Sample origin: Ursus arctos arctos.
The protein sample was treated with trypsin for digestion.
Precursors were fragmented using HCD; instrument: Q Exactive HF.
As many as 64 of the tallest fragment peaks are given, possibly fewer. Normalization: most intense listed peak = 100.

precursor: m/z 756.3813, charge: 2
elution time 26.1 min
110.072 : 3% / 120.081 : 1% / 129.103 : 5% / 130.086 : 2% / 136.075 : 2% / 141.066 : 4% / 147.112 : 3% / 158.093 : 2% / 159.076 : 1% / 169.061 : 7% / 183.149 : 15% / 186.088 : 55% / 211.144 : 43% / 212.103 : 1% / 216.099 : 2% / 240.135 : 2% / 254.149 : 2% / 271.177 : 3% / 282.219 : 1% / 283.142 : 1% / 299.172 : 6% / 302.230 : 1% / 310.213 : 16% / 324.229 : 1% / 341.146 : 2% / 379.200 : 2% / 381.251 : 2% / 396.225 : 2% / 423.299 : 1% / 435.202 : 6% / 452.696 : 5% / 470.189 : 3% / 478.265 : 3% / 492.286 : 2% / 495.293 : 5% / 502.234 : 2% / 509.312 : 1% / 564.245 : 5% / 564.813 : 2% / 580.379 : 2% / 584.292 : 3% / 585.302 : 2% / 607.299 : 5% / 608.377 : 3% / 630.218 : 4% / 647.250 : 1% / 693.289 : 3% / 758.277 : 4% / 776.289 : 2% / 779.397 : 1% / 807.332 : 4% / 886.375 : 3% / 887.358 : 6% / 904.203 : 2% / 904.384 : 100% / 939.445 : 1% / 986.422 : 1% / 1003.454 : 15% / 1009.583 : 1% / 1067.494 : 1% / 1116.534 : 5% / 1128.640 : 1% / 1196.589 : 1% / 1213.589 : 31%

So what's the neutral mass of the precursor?
It comes to 1510.748 Da, via (m/z − 1.00728) × 2.

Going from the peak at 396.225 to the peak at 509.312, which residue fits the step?
Taking the difference yields 113.087, in agreement with leucine or isoleucine (L/I), residue mass 113.084.

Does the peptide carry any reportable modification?
Yes, it is modified: carbamidomethylation on C11.

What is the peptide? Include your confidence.
ANIPLVPNEEC(cam)QK
Match confidence: 99%

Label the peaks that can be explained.
y1-H2O = 129.103; y1-NH3 = 130.086; y1 = 147.112; a2 = 158.093; b2-NH3 = 169.061; internal IP-CO = 183.149; b2 = 186.088; internal IP = 211.144; internal PN = 212.103; a3 = 271.177; b3 = 299.172; internal PLV = 310.213; internal IPL = 324.229; internal PNE = 341.146; b4-NH3 = 379.200; b4 = 396.225; internal IPLV = 423.299; y3 = 435.202; y7++ = 452.696; internal PNEE = 470.189; b5-NH3 = 492.286; y8++ = 502.234; b5 = 509.312; y4 = 564.245; a6 = 580.379; y10++ = 607.299; b6 = 608.377; internal PNEEC(cam) = 630.218; y5 = 693.289; internal PNEEC(cam)Q = 758.277; y6 = 807.332; y7-H2O = 886.375; y7-NH3 = 887.358; y7 = 904.384; y8-NH3 = 986.422; y8 = 1003.454; y9 = 1116.534; y10 = 1213.589